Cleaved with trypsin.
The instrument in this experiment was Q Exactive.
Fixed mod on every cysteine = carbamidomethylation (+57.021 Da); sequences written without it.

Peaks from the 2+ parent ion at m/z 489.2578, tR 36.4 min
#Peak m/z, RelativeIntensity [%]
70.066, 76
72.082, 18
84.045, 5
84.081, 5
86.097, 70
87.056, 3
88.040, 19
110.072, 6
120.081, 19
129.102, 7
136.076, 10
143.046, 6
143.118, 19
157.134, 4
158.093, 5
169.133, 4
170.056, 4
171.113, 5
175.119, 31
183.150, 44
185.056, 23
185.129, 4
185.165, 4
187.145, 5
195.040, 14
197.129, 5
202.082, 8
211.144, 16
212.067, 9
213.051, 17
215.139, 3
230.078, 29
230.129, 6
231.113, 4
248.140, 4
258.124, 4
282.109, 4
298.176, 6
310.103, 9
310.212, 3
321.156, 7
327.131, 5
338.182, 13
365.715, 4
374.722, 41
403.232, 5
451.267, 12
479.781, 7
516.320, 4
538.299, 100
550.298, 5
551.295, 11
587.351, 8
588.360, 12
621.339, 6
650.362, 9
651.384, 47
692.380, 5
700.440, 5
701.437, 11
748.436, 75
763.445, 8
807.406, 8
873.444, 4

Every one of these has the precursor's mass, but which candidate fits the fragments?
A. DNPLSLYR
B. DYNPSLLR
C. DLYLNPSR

Final answer: A, DNPLSLYR. Match counts for b and y ions: 9 for A, 1 for B and 1 for C.

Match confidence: firm, 99%
Fragment assignments: Imm-P (70.07) | Imm-L/I (86.10) | Imm-N (87.06) | a1 (88.04) | Imm-Y (136.08) | y1-NH3 (158.09) | y1 (175.12) | int(PL-CO) (183.15) | a2 (202.08) | int(PL) (211.14) | b2-H2O (212.07) | b2-NH3 (213.05) | b2 (230.08) | int(PLS) (298.18) | b3-NH3 (310.10) | y2-NH3 (321.16) | b3 (327.13) | y2 (338.18) | y6-H2O++ (365.72) | y6++ (374.72) | y3 (451.27) | y4 (538.30) | y5 (651.38) | y6 (748.44)